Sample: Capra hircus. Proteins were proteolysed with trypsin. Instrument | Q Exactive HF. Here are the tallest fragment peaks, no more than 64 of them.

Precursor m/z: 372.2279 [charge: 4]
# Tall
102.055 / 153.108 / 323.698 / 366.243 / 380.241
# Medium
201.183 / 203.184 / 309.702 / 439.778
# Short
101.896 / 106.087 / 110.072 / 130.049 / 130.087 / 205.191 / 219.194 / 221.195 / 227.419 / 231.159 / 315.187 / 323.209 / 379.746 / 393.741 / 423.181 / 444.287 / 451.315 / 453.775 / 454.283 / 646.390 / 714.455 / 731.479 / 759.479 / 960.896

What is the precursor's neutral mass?
1484.882 Da, obtained as 4 × (m/z − 1.00728).

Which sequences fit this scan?
[iTRAQ8plex]-RQGLFEK[iTRAQ8plex]
Est. probability: 98%
Close rivals: none close

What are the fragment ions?
102.055 (immonium E), 231.159 (b1^2), 315.187 (b3-NH3^2), 323.698 (b3^2), 380.241 (b4^2), 451.315 (y1), 453.775 (b5^2), 646.390 (b3), 731.479 (a4), 759.479 (b4)

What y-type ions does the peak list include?
y1.